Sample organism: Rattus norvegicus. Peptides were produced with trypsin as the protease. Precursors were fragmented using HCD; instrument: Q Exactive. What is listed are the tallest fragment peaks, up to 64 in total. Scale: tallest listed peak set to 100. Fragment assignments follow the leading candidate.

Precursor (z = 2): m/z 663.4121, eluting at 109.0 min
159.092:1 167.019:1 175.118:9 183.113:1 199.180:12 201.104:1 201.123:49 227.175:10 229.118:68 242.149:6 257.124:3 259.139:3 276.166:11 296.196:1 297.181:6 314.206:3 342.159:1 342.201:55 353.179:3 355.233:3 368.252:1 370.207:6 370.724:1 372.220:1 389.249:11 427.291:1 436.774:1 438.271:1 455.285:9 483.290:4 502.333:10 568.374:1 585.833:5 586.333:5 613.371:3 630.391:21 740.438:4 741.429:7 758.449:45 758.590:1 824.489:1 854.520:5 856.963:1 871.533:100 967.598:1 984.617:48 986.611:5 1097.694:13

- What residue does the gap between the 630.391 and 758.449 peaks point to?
  That is a gap of 128.058, so it matches glutamine (Q) (residue mass 128.059).

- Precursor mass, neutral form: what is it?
  First m/z − 1.00728, then × 2: 1324.810 Da.

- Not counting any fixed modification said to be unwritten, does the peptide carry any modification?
  No, there is none to report.

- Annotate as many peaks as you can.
  175.118 → y1+ +R
276.166 → y2+ +T
389.249 → y3+ +L
502.333 → y4+ +L
630.391 → y5+ +Q
758.449 → y6+ +Q
871.533 → y7+ +L
984.617 → y8+ +I
1097.694 → y9+ +L
229.118 → b2+ +DL
342.201 → b3+ +L
455.285 → b4+ +I
568.374 → b5+ +L
824.489 → b7+ +QQ
259.139 → y2-NH3+
372.220 → y3-NH3+
740.438 → y6-H2O+
741.429 → y6-NH3+
370.724 → y6-H2O++
967.598 → y8-NH3+
201.123 → a2+
314.206 → a3+
427.291 → a4+
199.180 → internal LL-CO
227.175 → internal LL
242.149 → internal LQ
257.124 → internal QQ
355.233 → internal ILQ
370.207 → internal LQQ
483.290 → internal ILQQ

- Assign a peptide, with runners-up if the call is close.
  DLLILQQLLTR
Match probability: 0.99

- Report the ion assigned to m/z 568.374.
  The peak at m/z 568.374 comes from b5+, that is, the first 5 residues (DLLIL), charge 1+.

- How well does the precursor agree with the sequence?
  Referenced to the computed m/z of 663.4112, the error is +1.4 ppm.

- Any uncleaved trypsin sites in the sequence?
  No.